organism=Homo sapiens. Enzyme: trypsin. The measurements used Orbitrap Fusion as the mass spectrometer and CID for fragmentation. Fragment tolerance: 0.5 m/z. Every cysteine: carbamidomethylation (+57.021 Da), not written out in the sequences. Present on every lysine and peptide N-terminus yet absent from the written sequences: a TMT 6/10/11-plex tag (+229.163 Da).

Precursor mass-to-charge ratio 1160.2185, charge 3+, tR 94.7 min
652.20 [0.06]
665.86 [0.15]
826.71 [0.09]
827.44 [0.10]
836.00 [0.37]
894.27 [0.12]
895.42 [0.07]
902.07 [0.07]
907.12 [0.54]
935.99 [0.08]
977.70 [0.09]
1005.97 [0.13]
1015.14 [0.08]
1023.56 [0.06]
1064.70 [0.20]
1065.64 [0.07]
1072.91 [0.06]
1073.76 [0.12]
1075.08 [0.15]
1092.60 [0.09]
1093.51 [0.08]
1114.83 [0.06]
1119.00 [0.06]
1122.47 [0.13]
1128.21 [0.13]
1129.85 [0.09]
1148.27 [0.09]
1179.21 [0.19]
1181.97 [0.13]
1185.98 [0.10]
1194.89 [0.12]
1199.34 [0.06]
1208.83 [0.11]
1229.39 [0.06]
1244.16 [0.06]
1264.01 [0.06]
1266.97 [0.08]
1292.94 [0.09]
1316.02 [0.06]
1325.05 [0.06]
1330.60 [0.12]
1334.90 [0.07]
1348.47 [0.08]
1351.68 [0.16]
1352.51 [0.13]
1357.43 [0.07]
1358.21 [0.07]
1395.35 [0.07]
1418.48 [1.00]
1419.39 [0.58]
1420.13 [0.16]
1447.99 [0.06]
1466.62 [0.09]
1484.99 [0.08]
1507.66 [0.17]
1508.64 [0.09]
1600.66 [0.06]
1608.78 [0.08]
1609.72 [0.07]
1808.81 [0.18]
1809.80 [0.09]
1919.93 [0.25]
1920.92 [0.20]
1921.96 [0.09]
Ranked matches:
1. SASACSTPTHTPQDSLTGVGGDVQEAFAQSSR [highly likely]
Modified residues: only the fixed ones
Elemental formula: C140[13C]4H229N42[15N]O55S
Calculated monoisotopic mass: 3477.6269 Da
Precursor error: +1.9 ppm
Matched intensity: 37%
Bond coverage: 12 of 31
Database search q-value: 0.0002
Protein: Dystrobrevin alpha (DTNA, Q9Y4J8)
Location: 579-610
Organism: Homo sapiens
Measured neutral mass: 3477.634 Da
Peak labels:
* 665.86 = b11^2
* 836.00 = b14^2
* 894.27 = b7
* 935.99 = b16^2
* 1005.97 = b18-18^2
* 1015.14 = b18^2
* 1023.56 = y9
* 1064.70 = b19^2
* 1075.08 = y21^2
* 1092.60 = b9
* 1093.51 = b9 isotope
* 1122.47 = y10
* 1179.21 = b22^2
* 1229.39 = b10
* 1292.94 = y25^2 or b24^2
* 1330.60 = b11
* 1351.68 = y13
* 1352.51 = y13 isotope
* 1466.62 = b27^2
* 1507.66 = y15
* 1508.64 = y15 isotope
* 1608.78 = y16
* 1609.72 = y16 isotope
* 1808.81 = y18
* 1809.80 = y18 isotope